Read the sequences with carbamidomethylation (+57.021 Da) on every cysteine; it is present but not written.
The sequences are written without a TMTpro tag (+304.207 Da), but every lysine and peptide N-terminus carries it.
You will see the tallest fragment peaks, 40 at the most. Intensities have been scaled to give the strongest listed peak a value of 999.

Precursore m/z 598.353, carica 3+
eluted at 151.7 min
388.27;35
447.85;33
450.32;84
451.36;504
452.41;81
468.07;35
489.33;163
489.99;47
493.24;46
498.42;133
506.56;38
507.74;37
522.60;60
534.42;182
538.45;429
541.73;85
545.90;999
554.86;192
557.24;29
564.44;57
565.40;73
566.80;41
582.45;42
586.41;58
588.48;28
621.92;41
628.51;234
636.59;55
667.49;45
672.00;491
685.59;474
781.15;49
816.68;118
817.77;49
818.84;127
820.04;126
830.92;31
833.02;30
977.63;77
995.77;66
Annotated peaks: 447.85 [b6²⁺] | 450.32 [y5²⁺] | 451.36 [y1] | 452.41 [y1 13C] | 489.33 [b7-H2O²⁺] | 538.45 [y2] | 545.90 [b8-H2O²⁺] | 554.86 [b8²⁺] | 628.51 [b9²⁺] | 667.49 [y3-H2O] | 672.00 [b10²⁺] | 685.59 [y3] | 977.63 [b7-H2O]
Assignment: NASGFLTIFSK 0.99
Modifications: only the fixed ones
Molecular formula: C71[13C]14H135N15[15N]4O22
Share of listed intensity explained: 69%
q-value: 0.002
Protein match: Cytoplasmic dynein 2 heavy chain 1 (DYNC2H1, Q8NCM8)
Species: Homo sapiens
Measured neutral mass: 1792.037 Da
Residues whose order the peaks leave open: N1-L6, T7-I8

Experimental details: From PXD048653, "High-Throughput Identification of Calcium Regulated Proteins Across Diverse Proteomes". Organism: Homo sapiens. Experimental condition: strain: HEK293T; material: cell lysate, soluble fraction after heating; treatment: thermal gradient 42-62 °C (PISA). enzyme=trypsin. MS2 spectra: CID, acquired on Orbitrap Eclipse. Fragments were measured at unit resolution, so match them within 0.5 m/z.